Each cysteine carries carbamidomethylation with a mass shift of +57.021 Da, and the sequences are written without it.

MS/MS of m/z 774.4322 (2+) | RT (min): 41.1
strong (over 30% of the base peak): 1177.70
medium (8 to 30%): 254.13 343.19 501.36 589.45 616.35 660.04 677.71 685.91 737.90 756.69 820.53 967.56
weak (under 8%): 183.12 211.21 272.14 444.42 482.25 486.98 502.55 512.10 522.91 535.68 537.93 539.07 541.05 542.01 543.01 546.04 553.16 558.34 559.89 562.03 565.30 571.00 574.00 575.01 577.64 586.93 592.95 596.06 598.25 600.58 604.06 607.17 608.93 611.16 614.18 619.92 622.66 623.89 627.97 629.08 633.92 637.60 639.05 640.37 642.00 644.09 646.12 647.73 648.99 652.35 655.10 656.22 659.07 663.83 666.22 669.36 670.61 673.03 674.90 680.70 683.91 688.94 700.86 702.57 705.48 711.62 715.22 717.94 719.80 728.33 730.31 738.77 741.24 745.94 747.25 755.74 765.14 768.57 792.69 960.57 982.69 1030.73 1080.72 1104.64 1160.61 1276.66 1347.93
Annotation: y4 = 444.42, y5 = 501.36, y6 = 616.35, y8 = 820.53, y9 = 967.56, y10 = 1080.72, y11 = 1177.70, y11++ = 589.45, y12 = 1276.66, b3 = 272.14, b11 = 1104.64, y11-NH3 = 1160.61, b2-H2O = 183.12, b3-H2O = 254.13, a4 = 343.19, y5 13C = 502.55
Match: VTAVPLFGFDGLVGR (prob. 99%)
Mods: none; Backbone bonds with an ion: 8 of 14; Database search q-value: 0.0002

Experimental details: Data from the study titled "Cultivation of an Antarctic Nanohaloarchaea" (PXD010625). Recorded for this sample: run type: fraction series; organism: Candidatus Nanohaloarchaeum antarcticus with Halorubrum lacusprofundi (enrichment co-culture); material: cells (whole cell protein extract); extract: SDS-PAGE gel slice, in-gel trypsin digest; fraction: gel slice 95-175 kDa. Enzyme: trypsin. Recorded on Orbitrap Fusion Lumos. Fragment m/z values are accurate only to about 0.5.